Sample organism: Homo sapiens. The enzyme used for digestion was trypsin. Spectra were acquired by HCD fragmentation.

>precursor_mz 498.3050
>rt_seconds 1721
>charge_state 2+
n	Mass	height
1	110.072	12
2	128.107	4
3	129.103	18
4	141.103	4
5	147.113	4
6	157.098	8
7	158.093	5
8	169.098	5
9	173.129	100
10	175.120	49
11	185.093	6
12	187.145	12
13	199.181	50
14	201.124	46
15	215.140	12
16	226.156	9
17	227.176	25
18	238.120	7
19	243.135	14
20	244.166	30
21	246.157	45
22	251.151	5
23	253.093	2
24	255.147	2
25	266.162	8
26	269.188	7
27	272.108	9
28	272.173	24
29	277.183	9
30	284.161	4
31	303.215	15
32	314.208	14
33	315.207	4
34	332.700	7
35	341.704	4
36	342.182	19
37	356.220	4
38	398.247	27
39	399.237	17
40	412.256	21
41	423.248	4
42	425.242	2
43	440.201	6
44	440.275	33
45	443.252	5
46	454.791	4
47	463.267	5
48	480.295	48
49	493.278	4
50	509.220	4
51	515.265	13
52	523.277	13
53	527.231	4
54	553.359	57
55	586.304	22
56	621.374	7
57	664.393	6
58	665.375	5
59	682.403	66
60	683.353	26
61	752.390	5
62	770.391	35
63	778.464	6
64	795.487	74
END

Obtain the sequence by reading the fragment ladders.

The neutral mass calculated from the precursor m/z 498.3050 and charge 2+ is 994.595 Da.

y series, read from the C-terminus, starting from water plus a proton (19.018):
y1 175.120: +156.102 = R
y2 303.215: +128.095 = K
y3 440.275: +137.060 = H
y4 553.359: +113.084 = L/I
y5 682.403: +129.044 = E
y6 795.487: +113.084 = L/I
Remaining mass between the last y ion and MH+: 200.12 = a gap (could be L/I + S, or T + V, in either order)

Reading from the N-terminal end, the b series starts at a proton (1.007):
b2 201.124: +200.117 = a gap (could be L/I + S, or T + V, in either order)
b3 314.208: +113.084 = L/I
b4 443.252: +129.044 = E

Sequence with mass gaps: <200.117>LELHKR. Mass does not tell L from I, so L stands for either.

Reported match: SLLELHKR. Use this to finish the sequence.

200.117: SL, 200.116 by calculation
Peptide mass: 994.592 Da (calculated).

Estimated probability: 99%
Interpreted peaks:
  175.12 y(1)+
  303.22 y(2)+
  440.28 y(3)+
  553.36 y(4)+
  277.18 y(4)++
  682.40 y(5)+
  341.70 y(5)++
  795.49 y(6)+
  398.25 y(6)++
  454.79 y(7)++
  201.12 b(2)+
  314.21 b(3)+
  443.25 b(4)+
  158.09 y(1)-NH3+
  423.25 y(3)-NH3+
  664.39 y(5)-H2O+
  665.38 y(5)-NH3+
  332.70 y(5)-H2O++
  778.46 y(6)-NH3+
  425.24 b(4)-H2O+
  173.13 a(2)+
  199.18 internal LL-CO
  215.14 internal LE-CO
  227.18 internal LL
  243.14 internal LE
  251.15 internal LH
  266.16 internal HK
  356.22 internal LLE
  493.28 internal LELH
  110.07 H immonium